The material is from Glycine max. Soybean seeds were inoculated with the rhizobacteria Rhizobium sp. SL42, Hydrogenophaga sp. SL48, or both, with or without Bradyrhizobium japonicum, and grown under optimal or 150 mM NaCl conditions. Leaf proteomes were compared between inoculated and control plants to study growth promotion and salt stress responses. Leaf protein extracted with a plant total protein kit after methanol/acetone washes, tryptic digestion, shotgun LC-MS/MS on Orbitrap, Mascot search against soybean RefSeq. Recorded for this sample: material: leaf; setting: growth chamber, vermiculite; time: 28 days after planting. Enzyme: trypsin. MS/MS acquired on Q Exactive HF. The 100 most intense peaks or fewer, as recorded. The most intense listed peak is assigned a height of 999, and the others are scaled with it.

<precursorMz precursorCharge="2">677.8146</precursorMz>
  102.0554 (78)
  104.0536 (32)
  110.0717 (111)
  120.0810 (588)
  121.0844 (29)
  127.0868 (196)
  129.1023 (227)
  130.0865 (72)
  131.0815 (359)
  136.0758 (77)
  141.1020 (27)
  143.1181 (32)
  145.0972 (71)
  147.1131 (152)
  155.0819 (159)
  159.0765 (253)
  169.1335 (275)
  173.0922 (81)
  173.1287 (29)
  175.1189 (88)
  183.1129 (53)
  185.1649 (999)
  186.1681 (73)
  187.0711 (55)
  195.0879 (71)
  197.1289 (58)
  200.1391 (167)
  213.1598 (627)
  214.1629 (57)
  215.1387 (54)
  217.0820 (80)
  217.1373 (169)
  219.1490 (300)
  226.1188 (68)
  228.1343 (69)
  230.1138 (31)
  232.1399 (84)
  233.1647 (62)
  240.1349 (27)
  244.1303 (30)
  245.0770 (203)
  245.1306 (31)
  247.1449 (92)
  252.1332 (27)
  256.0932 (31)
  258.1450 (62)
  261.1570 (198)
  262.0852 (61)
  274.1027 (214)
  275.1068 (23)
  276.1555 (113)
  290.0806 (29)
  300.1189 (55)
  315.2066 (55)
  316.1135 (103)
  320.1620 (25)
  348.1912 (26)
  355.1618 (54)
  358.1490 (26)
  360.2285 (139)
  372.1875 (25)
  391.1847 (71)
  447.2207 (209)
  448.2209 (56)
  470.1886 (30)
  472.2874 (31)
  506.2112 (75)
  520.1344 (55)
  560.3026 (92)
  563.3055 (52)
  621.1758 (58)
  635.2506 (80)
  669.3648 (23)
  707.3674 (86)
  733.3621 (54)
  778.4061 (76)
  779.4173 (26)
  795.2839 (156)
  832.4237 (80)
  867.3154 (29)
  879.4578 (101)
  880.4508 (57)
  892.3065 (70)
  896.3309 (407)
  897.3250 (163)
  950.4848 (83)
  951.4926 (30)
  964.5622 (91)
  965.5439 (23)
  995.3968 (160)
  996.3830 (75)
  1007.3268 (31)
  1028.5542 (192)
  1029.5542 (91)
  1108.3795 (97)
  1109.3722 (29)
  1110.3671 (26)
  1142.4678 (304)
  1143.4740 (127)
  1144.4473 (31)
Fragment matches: y1 +K 147.1131; y2 +E 276.1555; y3 +D 391.1847; y4 +D 506.2112; y5 +E 635.2506; y6 +C(cam) 795.2839; y7 +T 896.3309; y8 +V 995.3968; y9 +F 1142.4678; b2 +VI 213.1598; b3 +F 360.2285; y1-18 129.1023; y1-17 130.0865; y2-18 258.1450; a2 185.1649; FVT internal 348.1912; C(cam)EDD internal 520.1344; immonium E 102.0554; immonium F 120.0810; immonium F isotope 121.0844; a2 isotope 186.1681; b2 isotope 214.1629; y9 isotope 1143.4740
ID: VIFVTC(cam)EDDEK (prob. 99%)
Formula: C58H91N13O22S
Error: +1.8 ppm
Matched intensity: 42%
Cleavages seen: 9 of 10
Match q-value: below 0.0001
Protein: CBM20 domain-containing protein (GLYMA_10G298000, A0A0R0I7Q2)
Residues: 760-770
Taxon: Glycine max
Probable second peptide in the scan: SADEATAFIGENK/2 at m/z 676.82, with b2 159.0765; y2 261.1570; b3 274.1027; y4 447.2207; y5 560.3026; y7 778.4061; y8 879.4578